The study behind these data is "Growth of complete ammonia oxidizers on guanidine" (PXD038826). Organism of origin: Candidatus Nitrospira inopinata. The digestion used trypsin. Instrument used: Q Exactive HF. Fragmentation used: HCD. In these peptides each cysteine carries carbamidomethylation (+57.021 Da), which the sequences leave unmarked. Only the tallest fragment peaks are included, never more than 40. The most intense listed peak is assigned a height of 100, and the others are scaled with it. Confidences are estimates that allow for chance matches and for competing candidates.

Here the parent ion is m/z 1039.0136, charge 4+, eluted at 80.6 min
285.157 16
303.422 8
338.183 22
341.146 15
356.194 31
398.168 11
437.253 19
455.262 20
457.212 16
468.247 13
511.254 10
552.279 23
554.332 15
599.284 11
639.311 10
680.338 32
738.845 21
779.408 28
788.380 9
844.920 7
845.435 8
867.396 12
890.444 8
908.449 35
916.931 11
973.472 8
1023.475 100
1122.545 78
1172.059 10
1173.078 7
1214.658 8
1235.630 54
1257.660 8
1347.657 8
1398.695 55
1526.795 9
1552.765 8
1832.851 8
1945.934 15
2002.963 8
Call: unknown
Precursor neutral mass: 4152.025 Da